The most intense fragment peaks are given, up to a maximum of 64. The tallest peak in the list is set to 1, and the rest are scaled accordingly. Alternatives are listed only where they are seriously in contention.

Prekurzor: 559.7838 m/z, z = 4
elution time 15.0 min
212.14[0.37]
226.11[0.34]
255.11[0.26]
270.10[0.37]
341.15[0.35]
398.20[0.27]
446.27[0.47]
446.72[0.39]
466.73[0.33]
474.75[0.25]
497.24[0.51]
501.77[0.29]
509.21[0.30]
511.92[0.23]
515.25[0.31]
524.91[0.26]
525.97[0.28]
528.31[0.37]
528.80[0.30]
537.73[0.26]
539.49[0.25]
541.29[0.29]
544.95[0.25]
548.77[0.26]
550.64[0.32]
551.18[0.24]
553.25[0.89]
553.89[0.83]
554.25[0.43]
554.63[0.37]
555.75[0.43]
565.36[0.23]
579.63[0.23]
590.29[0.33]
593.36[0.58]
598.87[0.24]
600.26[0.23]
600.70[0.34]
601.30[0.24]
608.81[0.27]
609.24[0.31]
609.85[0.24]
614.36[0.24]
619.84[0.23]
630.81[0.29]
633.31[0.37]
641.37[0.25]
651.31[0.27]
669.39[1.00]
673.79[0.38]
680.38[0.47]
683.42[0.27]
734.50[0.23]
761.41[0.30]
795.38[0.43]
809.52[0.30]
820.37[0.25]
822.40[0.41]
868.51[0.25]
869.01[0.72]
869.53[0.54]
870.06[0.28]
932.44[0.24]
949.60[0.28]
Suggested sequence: M[Oxidation]KNIGRDTPTSAGPNSFNKGK (0.99)
Modified residues: oxidation on M1
Mass error: -0.2 ppm
Intensity explained: 23%
Bonds covered: 9 of 20
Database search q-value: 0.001
From protein: PEST proteolytic signal-containing nuclear protein (PCNP, Q8WW12)
Protein's organism: Homo sapiens
Observed mass: 2235.106 Da
Identified fragments:
  446.27 y4+
  466.73 b8++
  474.75 y9++
  515.25 b9++
  548.77 b16+++
  553.89 y11++
  593.36 y5+
  600.26 b11-H2O++
  609.24 b11++
  673.79 b13++
  680.38 y6+
  822.40 b16++
  932.44 b8+

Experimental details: The sample originates from Homo sapiens. Streptavidin-agarose affinity purification of biotinylated proteins from one 15 cm dish; on-bead tryptic digestion; LC-MS/MS on LTQ Orbitrap with 45 or 60 min gradients; MaxQuant analysis. Protease: trypsin. MS instrument: LTQ Orbitrap | fragmentation: HCD. MS2 resolution: low (0.5 m/z tolerance).